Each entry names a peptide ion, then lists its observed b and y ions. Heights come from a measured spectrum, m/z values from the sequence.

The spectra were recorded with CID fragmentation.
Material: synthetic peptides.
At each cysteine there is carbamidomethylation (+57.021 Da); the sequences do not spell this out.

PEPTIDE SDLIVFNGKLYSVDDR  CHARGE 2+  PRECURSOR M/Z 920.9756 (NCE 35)
290.146	27	y2
316.150	23	b3
405.173	7	y3
429.234	20	b4
498.261	1	y8++
504.241	5	y4
526.772	2	y9++
528.303	14	b5
544.311	2	b10++
583.794	5	y10++
591.273	32	y5
657.328	14	y11++
669.359	1	b12++
675.371	7	b6
706.862	47	y12++
754.337	56	y6
763.404	24	y13++
776.406	1	b14++
789.414	4	b7
819.946	93	y14++
846.436	4	b8
867.421	64	y7
877.460	5	y15++
974.531	4	b9
995.516	16	y8
1052.537	62	y9
1087.615	19	b10
1166.580	68	y10
1250.678	12	b11
1313.648	100	y11
1337.710	2	b12
1412.717	50	y12
1436.778	4	b13
1525.801	2	y13
1551.805	29	b14
1638.885	1	y14
1666.832	11	b15

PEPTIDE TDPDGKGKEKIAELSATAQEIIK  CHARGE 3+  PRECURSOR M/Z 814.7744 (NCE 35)
260.197	3	y2
314.135	2	b3
336.153	1	b7++
351.213	1	y6++
373.281	5	y3
400.201	1	b8++
429.162	3	b4
437.256	2	y8++
486.183	4	b5
502.324	7	y4
528.770	9	b10++
537.314	3	y10++
585.312	7	b11++
614.278	7	b6
620.830	13	b12++
630.382	15	y5
637.354	2	y12++
671.299	2	b7
685.352	27	b13++
693.896	9	y13++
701.419	41	y6
741.894	62	b14++
757.943	14	y14++
785.410	49	b15++
799.394	16	b8
802.467	60	y7
822.464	4	y15++
871.452	35	b17++
873.504	57	y8
886.512	4	y16++
906.971	16	b18++
915.023	14	y17++
928.437	8	b9
960.536	100	y9
971.000	12	b19++
1007.581	33	y19++
1035.521	22	b20++
1056.532	8	b10
1065.094	4	y20++
1073.620	37	y10
1092.063	38	b21++
1113.621	17	y21++
1148.605	35	b22++
1169.616	4	b11
1171.134	1	y22++
1202.663	18	y11
1240.653	2	b12
1273.700	17	y12
1369.696	2	b13
1386.784	4	y13
1482.780	2	b14
1514.879	1	y14
1569.812	1	b15

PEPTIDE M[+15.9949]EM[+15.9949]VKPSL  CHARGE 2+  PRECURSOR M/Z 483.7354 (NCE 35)
219.134	10	y2
272.179	1	y5++
277.085	29	b2
316.187	100	y3
326.146	1	b5++
345.696	8	y6++
374.672	13	b6++
410.218	12	y7++
418.188	39	b7++
424.121	43	b3
444.282	90	y4
523.189	80	b4
543.350	53	y5
651.284	33	b5
690.385	84	y6
748.337	6	b6
819.428	8	y7
835.369	14	b7

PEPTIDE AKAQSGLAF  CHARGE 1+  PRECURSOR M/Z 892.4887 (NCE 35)
271.176	1	b3
350.207	1	y3
399.235	7	b4
407.229	1	y4
486.267	6	b5
494.261	3	y5
543.289	3	b6
622.320	5	y6
656.373	58	b7
693.357	10	y7
727.410	100	b8
821.452	1	y8

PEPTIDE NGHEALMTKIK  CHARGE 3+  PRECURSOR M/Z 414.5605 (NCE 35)
147.113	16	y1
155.069	7	b3++
172.072	5	b2
219.590	3	b4++
245.173	16	y4++
255.109	33	b5++
260.197	10	y2
309.131	13	b3
310.694	28	y5++
311.651	21	b6++
367.236	16	y6++
377.171	19	b7++
388.292	44	y3
427.695	7	b8++
438.173	9	b4
467.276	20	y8++
489.340	100	y4
491.742	31	b9++
509.210	58	b5
535.805	29	y9++
548.284	24	b10++
564.316	48	y10++
620.380	67	y5
622.294	56	b6
733.464	2	y6
753.335	5	b7
804.501	1	y7
854.383	2	b8
933.544	1	y8
982.477	1	b9